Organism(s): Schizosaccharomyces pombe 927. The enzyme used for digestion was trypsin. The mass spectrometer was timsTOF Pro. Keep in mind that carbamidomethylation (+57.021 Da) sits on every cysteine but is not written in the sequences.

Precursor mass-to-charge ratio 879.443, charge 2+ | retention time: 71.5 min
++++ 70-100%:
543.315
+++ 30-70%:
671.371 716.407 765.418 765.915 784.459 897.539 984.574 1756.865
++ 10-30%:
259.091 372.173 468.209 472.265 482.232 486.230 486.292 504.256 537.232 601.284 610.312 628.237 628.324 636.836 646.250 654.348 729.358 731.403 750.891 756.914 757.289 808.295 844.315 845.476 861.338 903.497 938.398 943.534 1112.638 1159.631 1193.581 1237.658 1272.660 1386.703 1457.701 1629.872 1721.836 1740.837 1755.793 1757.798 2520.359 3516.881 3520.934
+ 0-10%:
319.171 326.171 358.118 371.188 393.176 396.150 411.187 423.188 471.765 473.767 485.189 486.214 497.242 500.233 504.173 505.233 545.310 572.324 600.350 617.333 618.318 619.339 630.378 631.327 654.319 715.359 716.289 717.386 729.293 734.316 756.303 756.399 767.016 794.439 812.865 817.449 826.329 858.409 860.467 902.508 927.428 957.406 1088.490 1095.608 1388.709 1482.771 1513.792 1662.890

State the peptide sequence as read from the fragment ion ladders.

Precursor (2+) at m/z 879.443: neutral mass 1756.871 Da.

y ladder (C-terminus first), start = water + proton (19.018):
y? 486.292: +467.274 = a gap (residues unknown)
y? 543.315: +57.023 = G
y? 671.371: +128.056 = Q
y? 784.459: +113.088 = L/I
y? 897.539: +113.080 = L/I
y? 984.574: +87.035 = S
y? 1112.638: +128.064 = Q
y? 1272.660: +160.022 = C(+57.02)
y? 1386.703: +114.043 = N
Last y ion to whole peptide (MH+): 371.18 = a gap (residues unknown)

b series, N-terminal residue first, counted from a proton (1.007):
b2 259.091: +258.084 = tentatively E + E
b3 372.173: +113.082 = L/I
b4 486.214: +114.041 = N
b5 646.250: +160.036 = C(+57.02)
b7 861.338: +215.088 = a gap, perhaps N + T, or Q + S

Combined: <258.084>LNCQSLLQG<467.274>. These steps give only the mass of each gap. Mass does not tell L from I, so L stands for either.

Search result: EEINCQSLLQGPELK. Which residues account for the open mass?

258.084: EE, 258.085 by calculation
467.274: PELK, 467.274 by calculation
Peptide mass: 1756.867 Da (calculated).

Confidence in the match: 99%
Identified fragments: 259.09 is b2; 372.17 is b3; 468.21 is b4-H2O; 486.21 is b4; 486.29 is y4; 543.32 is y5; 628.24 is b5-H2O; 628.32 is y11-NH3²⁺; 636.84 is y11²⁺; 646.25 is b5; 654.35 is y6-NH3; 671.37 is y6; 756.30 is b6-H2O; 757.29 is b6-NH3; 784.46 is y7; 844.32 is b7-NH3; 861.34 is b7; 897.54 is y8; 957.41 is b8-NH3; 984.57 is y9; 1095.61 is y10-NH3; 1112.64 is y10; 1272.66 is y11; 1386.70 is y12; 1482.77 is y13-NH3